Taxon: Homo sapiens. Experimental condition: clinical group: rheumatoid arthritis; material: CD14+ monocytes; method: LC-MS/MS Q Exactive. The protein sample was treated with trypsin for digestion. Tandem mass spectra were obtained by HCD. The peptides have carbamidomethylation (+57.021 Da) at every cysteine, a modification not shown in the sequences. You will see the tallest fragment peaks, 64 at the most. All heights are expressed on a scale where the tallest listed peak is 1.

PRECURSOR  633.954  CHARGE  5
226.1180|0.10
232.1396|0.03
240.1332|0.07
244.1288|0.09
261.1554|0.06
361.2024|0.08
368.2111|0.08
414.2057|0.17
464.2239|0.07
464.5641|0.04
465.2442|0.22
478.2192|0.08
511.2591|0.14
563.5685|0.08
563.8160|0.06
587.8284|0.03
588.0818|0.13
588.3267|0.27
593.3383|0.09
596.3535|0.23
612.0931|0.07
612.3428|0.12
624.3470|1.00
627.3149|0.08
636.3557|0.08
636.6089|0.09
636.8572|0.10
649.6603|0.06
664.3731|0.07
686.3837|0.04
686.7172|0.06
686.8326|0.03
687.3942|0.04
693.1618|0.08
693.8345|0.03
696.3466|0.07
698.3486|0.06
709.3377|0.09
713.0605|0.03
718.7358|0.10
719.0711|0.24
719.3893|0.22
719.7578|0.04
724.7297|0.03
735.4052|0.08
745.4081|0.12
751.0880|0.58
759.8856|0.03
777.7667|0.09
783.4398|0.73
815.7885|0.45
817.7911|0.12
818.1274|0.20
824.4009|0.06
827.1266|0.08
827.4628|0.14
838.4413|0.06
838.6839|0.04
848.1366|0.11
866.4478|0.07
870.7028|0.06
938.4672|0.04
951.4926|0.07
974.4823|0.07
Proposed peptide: RQEPLPPPPPPSRGGNQLPRPPIVGGNKGR
Certainty: 90%
Lower-ranked matches: none
Formula: C139H229N47O38
Calculated mass: 3164.7432 Da
Intensity explained: 57%
Backbone bonds with an ion: 12 of 29
Protein match: Actin nucleation-promoting factor WAS (WAS, P42768)
Taxon: Homo sapiens
Observed mass: 3164.734 Da
Residues the ladder does not order: R1-E3, P11-R20, P21-I23, G25-K28, G29-R30
Fragment assignments:
226.1180|0.10 ?
232.1396|0.03 y2
240.1332|0.07 ?
244.1288|0.09 ?
261.1554|0.06 ?
361.2024|0.08 b6++
368.2111|0.08 ?
414.2057|0.17 b3
464.2239|0.07 ?
464.5641|0.04 ?
465.2442|0.22 ?
478.2192|0.08 ?
511.2591|0.14 b4
563.5685|0.08 ?
563.8160|0.06 ?
587.8284|0.03 ?
588.0818|0.13 ?
588.3267|0.27 y6
593.3383|0.09 ?
596.3535|0.23 a5
612.0931|0.07 ?
612.3428|0.12 ?
624.3470|1.00 b5
627.3149|0.08 ?
636.3557|0.08 ?
636.6089|0.09 ?
636.8572|0.10 ?
649.6603|0.06 ?
664.3731|0.07 ?
686.3837|0.04 y20+++
686.7172|0.06 y20+++ isotope
686.8326|0.03 ?
687.3942|0.04 y7
693.1618|0.08 ?
693.8345|0.03 ?
696.3466|0.07 ?
698.3486|0.06 ?
709.3377|0.09 ?
713.0605|0.03 ?
718.7358|0.10 y21+++
719.0711|0.24 y21+++ isotope
719.3893|0.22 ?
719.7578|0.04 ?
724.7297|0.03 b20+++
735.4052|0.08 ?
745.4081|0.12 ?
751.0880|0.58 y22+++
759.8856|0.03 ?
777.7667|0.09 ?
783.4398|0.73 y23+++
815.7885|0.45 y24+++
817.7911|0.12 ?
818.1274|0.20 ?
824.4009|0.06 ?
827.1266|0.08 b23+++
827.4628|0.14 b23+++ isotope
838.4413|0.06 ?
838.6839|0.04 ?
848.1366|0.11 y25+++
866.4478|0.07 ?
870.7028|0.06 ?
938.4672|0.04 ?
951.4926|0.07 b18-NH3++
974.4823|0.07 ?